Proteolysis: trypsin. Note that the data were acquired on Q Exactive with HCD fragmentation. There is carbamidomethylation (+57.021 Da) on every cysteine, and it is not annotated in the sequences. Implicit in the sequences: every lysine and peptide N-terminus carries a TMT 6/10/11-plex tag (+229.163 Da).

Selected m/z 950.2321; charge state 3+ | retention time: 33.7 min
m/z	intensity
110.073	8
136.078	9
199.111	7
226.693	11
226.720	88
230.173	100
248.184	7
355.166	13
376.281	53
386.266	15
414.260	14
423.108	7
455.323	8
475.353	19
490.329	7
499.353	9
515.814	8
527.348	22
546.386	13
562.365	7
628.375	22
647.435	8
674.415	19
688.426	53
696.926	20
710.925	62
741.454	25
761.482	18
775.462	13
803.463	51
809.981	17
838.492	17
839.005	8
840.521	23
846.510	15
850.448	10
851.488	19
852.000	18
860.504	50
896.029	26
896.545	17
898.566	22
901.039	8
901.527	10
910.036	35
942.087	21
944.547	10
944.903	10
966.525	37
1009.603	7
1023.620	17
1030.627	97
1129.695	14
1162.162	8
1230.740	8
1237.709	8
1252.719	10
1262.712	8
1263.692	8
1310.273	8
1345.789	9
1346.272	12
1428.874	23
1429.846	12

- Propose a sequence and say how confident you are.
  PSLFEYPKPTTVPTANTAVK (prob. 99%)

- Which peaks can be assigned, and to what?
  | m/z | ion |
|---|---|
| 136.078 | immonium Y |
| 199.111 | int. PT |
| 230.173 | whole tag |
| 376.281 | y1 |
| 386.266 | a2 |
| 414.260 | b2 |
| 455.323 | int. PK |
| 475.353 | y2 |
| 499.353 | a3 |
| 515.814 | y8 2+ |
| 527.348 | b3 |
| 546.386 | y3 |
| 647.435 | y4 |
| 674.415 | b4 |
| 710.925 | b8 2+ |
| 761.482 | y5 |
| 775.462 | a5 |
| 803.463 | b5 |
| 809.981 | b10 2+ |
| 851.488 | b11-H2O 2+ |
| 852.000 | b11-NH3 2+ |
| 860.504 | b11 2+ |
| 901.039 | b12-H2O 2+ |
| 901.527 | b12-NH3 2+ |
| 910.036 | b12 2+ |
| 942.087 | y14 2+ |
| 944.547 | precursor-NH3 3+ |
| 966.525 | b6 |
| 1023.620 | y15 2+ |
| 1030.627 | y8 |
| 1129.695 | y9 |
| 1230.740 | y10 |
| 1252.719 | y19-H2O 2+ |

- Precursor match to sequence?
  The theoretical value, m/z 950.2191, yields a relative error of +13.7 ppm.

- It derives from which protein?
  26S proteasome non-ATPase regulatory subunit 1 homolog A (RPN2A, O48844), residues 818 to 837 (other genes whose proteins hold it: 2).